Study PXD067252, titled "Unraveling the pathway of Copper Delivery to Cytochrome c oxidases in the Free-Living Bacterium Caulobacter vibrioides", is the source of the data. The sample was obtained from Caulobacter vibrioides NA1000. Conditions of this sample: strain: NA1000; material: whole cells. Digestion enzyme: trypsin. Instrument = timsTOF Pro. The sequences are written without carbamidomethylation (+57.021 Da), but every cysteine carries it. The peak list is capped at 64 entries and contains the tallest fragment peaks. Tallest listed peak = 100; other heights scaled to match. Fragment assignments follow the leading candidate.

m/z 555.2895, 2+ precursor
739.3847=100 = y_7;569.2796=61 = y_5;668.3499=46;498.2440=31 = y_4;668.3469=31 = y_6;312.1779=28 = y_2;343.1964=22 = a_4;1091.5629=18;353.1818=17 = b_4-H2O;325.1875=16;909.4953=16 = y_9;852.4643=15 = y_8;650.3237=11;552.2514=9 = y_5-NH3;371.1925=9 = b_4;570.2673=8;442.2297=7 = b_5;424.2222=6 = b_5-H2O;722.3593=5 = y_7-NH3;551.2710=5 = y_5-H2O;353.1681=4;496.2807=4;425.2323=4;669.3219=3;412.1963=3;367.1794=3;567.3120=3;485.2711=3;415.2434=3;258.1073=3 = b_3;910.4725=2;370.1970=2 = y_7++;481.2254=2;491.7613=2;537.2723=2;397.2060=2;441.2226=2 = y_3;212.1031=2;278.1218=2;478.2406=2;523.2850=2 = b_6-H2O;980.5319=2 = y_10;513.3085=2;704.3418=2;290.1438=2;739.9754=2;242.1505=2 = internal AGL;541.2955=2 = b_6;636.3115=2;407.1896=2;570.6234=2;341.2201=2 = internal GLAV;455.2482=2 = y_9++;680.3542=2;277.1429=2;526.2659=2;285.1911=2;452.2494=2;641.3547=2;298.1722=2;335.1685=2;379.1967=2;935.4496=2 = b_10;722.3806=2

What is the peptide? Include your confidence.
Q[+0.9840]AGLAVAGEHR, probability 0.99

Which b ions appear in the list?
b3, b4, b5, b6 and b10.

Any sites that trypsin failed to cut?
The peptide contains none.

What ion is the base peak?
The annotation at m/z 739.3847 is y_7, which stands for the last 7 residues (AVAGEHR), charge 1+.